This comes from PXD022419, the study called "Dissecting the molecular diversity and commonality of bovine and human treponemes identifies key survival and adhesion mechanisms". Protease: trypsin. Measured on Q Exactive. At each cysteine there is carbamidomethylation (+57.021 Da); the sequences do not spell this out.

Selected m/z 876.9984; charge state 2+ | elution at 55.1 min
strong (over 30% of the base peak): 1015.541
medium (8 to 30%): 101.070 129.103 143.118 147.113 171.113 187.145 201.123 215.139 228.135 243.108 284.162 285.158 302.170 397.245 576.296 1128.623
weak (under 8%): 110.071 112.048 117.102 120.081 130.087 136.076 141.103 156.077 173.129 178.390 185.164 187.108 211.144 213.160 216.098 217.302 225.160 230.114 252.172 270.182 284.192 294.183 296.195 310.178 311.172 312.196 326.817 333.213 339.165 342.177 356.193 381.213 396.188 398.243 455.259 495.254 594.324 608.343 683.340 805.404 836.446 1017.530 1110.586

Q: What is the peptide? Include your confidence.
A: GLVQNIIPLTQNESVK, 99%

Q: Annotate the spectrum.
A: 101.070 [Imm-Q], 129.103 [y1-H2O], 130.087 [y1-NH3], 143.118 [a2], 147.113 [y1], 171.113 [b2], 185.164 [int LV-CO], 187.108 [int SV], 187.145 [int LT-CO], 211.144 [int IP], 213.160 [int LV], 215.139 [int LT], 228.135 [int VQ], 230.114 [int TQ], 243.108 [int QN], 252.172 [b3-H2O], 270.182 [b3], 333.213 [y3], 342.177 [int VQN], 356.193 [int QNI], 381.213 [b4-NH3], 398.243 [b4], 455.259 [int LVQN], 495.254 [b5-NH3], 576.296 [y5], 608.343 [b6-NH3], 683.340 [int PLTQNE], 805.404 [y7], 1015.541 [y9], 1128.623 [y10]

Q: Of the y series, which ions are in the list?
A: y1, y3, y5, y7, y9 and y10.

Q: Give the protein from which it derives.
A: Carboxyl-terminal protease (TPE_1680, S5ZNK7, Treponema pedis), residues 335 to 350.

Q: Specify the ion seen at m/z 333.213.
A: m/z 333.213, ion y3, the last 3 residues (SVK), charge 1+.